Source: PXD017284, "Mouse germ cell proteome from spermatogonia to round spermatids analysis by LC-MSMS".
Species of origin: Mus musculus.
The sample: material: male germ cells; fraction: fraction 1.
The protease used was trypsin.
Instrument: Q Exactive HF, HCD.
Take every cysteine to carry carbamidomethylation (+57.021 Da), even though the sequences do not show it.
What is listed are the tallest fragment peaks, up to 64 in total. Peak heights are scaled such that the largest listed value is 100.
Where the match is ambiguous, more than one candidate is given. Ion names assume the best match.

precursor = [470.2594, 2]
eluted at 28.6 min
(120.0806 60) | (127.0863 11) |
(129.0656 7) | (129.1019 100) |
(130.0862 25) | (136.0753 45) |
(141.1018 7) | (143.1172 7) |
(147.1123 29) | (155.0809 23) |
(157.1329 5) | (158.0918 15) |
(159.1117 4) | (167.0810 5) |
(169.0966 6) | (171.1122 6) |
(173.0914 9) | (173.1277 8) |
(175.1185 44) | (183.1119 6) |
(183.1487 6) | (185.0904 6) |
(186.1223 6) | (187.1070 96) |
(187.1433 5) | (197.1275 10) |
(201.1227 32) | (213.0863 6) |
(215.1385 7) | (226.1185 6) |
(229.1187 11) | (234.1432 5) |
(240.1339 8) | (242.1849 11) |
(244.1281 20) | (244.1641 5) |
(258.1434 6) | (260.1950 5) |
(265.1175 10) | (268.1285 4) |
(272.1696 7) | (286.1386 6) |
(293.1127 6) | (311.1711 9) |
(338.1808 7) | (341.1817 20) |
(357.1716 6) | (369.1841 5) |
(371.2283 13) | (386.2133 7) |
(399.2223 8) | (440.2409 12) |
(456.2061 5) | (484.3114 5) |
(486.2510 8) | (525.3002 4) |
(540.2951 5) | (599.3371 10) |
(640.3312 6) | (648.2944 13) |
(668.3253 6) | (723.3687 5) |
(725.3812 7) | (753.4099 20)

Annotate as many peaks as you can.
y2 +PA at 187.11 | y3 +G at 244.13 | y4 +P at 341.18 | y5 +D at 456.21 | b2 +LK at 242.18 | b3 +E at 371.23 | b4 +L at 484.31 | b5 +D at 599.34 | b7 +PG at 753.41 | y2-H2O at 169.10 | y3-H2O at 226.12 | b4-NH3^2 at 234.14 | int. KELD at 486.25

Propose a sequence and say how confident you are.
LKELDPGPA
Estimated probability: 99%

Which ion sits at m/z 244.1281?
At m/z 244.1281: y3, corresponding to the last 3 residues (GPA), charge 1+.

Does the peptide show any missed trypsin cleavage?
The peptide has 1, after K2.